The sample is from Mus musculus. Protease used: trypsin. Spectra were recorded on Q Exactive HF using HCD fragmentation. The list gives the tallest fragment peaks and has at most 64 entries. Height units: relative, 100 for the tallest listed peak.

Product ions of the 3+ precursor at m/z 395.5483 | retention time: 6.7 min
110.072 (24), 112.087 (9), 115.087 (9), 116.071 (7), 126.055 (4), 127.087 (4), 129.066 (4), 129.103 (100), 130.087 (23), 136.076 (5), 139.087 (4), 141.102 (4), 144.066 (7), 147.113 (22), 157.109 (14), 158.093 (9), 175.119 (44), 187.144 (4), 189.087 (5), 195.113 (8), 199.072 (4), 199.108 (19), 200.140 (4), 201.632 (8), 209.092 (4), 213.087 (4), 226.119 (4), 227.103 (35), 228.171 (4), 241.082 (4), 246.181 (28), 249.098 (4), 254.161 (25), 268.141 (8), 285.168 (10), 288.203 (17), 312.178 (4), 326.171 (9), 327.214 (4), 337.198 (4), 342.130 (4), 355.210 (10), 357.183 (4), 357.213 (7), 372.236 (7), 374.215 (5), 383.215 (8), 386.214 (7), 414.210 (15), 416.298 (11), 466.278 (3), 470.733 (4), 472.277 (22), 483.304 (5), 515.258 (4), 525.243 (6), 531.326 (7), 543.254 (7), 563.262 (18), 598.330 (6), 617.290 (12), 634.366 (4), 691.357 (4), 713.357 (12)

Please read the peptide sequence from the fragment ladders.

The precursor m/z of 395.5483 at charge 3+ translates to a neutral mass of 1183.623 Da.

With water plus a proton (19.018) as the starting point, the y ladder from the C-terminus reads:
y1 147.113: +128.095 = K
y2 246.181: +99.068 = V
y4 472.277: +226.096 = maybe E + P; order not shown
From the end of the y ladder to the whole peptide (MH+): 712.35 = an unresolved gap

The b series is read from the N-terminus and starts from a proton (1.007):
b2 254.161: +253.154 = maybe P + R; order not shown
b3 355.210: +101.049 = T
b4 483.304: +128.094 = K
b5 598.330: +115.026 = D
b6 713.357: +115.027 = D

Result: [253.154 Da]TKDD[226.096 Da]VK, incomplete where a mass is shown.

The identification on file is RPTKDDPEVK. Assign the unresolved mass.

253.154 Da is RP, whose residues add up to 253.154.
226.096 Da is PE, whose residues add up to 226.095.
Its calculated mass is 1183.620 Da, and the precursor gives 1183.623.

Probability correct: 99%
Identified fragments: 129.103 is y1-H2O | 246.181 is y2 | 254.161 is b2 | 130.087 is y1-NH3 | 147.113 is y1 | 472.277 is y4 | 713.357 is b6 | 355.210 is b3 | 326.171 is internal PEV | 112.087 is immonium R-NH3 | 357.213 is y3-H2O | 598.330 is b5 | 483.304 is b4 | 337.198 is b3-H2O | 357.183 is b6++ | 327.214 is a3 | 342.130 is internal DPE | 228.171 is y2-H2O | 466.278 is b4-NH3
Probable second peptide in the scan: RQEENDKLR, 3+, precursor 396.54. Ions: 175.119 is y1 | 285.168 is b2 | 288.203 is y2 | 414.210 is b3 | 416.298 is y3 | 531.326 is y4 | 543.254 is b4